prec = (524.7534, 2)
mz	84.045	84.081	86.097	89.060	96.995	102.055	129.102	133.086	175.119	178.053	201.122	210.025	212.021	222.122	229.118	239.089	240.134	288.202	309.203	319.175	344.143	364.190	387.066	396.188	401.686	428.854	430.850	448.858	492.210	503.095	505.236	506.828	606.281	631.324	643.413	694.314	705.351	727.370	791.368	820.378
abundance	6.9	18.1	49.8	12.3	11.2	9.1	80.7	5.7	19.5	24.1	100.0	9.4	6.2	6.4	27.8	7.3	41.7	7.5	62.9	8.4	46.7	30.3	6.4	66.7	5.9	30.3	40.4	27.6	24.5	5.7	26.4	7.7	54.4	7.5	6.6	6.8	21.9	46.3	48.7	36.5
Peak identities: imm(E-H2O) at 84.045; imm(L/I) at 86.097; imm(E) at 102.055; y1 at 175.119; a2 at 201.122; b2 at 229.118; y3 at 319.175; b3 at 344.143; y8-H2O++ at 401.686; y5 at 505.236; y6 at 606.281; y7 at 705.351; y8 at 820.378
Call: DLDVTGESGR
Match confidence: 0.90
Mods: none | Molecular formula: C41H69N13O19 | Matched intensity: 39% | Backbone bonds with an ion: 6 of 9 | Taxon: Mus musculus | Neutral mass: 1047.492 Da | Order not fixed by the main ion series: D1-L2, G6-E7, S8-G9

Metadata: The sample comes from Mus musculus. Proteins were digested with trypsin. Acquired on Q Exactive with HCD.